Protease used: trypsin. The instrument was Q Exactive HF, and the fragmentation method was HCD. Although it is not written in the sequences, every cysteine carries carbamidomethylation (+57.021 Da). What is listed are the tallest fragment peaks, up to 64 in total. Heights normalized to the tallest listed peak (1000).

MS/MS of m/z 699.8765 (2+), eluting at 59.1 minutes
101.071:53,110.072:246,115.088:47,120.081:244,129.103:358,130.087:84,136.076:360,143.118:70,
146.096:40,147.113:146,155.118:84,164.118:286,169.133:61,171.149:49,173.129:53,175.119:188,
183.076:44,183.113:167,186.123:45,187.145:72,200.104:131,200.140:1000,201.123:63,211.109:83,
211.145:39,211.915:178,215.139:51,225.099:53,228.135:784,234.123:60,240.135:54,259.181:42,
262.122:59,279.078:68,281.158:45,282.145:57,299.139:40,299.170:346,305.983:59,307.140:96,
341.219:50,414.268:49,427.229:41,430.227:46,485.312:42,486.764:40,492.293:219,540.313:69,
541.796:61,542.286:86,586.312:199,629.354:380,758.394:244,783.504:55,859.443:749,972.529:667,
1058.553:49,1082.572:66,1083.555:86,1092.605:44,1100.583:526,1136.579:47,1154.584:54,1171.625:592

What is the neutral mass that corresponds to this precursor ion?
1397.738 Da [(m/z − 1.00728) × 2].

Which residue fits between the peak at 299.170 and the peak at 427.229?
The gap amounts to 128.059; the matching residue is glutamine (Q) at residue mass 128.059.

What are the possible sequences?
NLAQLTEHGFIR (confidence 99%)

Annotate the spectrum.
| m/z | ion |
|---|---|
| 101.071 | immonium Q |
| 110.072 | immonium H |
| 120.081 | immonium F |
| 175.119 | y1 |
| 187.145 | LT-CO internal |
| 200.104 | AQ internal |
| 200.140 | a2 |
| 211.109 | b2-NH3 |
| 215.139 | LT internal |
| 228.135 | b2 |
| 281.158 | b3-H2O |
| 282.145 | b3-NH3 |
| 299.170 | b3 |
| 427.229 | b4 |
| 430.227 | y7^2 |
| 486.764 | y8^2 |
| 492.293 | y4 |
| 540.313 | b5 |
| 541.796 | y9-H2O^2 |
| 542.286 | y9-NH3^2 |
| 586.312 | y10^2 |
| 629.354 | y5 |
| 758.394 | y6 |
| 859.443 | y7 |
| 972.529 | y8 |
| 1082.572 | y9-H2O |
| 1083.555 | y9-NH3 |
| 1100.583 | y9 |
| 1154.584 | y10-NH3 |
| 1171.625 | y10 |

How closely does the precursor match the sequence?
The calculated m/z comes out at 699.8781, for an error of -2.2 ppm.

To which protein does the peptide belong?
Ferric-uptake regulator (CD630_08260, Q18A23), residues 45 to 56.

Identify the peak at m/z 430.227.
m/z 430.227 is assigned as y7^2, that is, the last 7 residues (TEHGFIR), charge 2+.

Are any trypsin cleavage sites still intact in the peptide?
No, none.